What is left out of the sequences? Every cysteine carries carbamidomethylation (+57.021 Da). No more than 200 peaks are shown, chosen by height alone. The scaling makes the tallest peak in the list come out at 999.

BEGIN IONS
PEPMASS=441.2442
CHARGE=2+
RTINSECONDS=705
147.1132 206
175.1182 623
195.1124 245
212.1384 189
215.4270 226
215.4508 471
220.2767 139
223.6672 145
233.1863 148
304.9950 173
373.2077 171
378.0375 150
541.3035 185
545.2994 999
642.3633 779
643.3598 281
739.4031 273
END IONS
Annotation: 175.12 -> y1 +R | 545.30 -> y5 | 642.36 -> y6 +P | 739.40 -> y7 +P | 212.14 -> a3 | 195.11 -> int(PP)
Leading candidate: AAPPPATTR (good)
Mods: none
Elemental formula: C38H64N12O12
Monoisotopic mass: 880.4767 Da
Explained intensity: 58%
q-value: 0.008
Measured neutral mass: 880.474 Da
Residues the ladder does not order: P5-T8

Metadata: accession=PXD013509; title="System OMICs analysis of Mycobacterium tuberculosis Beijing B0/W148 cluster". This one is from Mycobacterium tuberculosis. Sample conditions: material: cells; medium: Middlebrook 7H9 with OADC; extract: whole-cell lysate, in-gel trypsin digest. The protease used was trypsin. The peptides were measured on Q Exactive.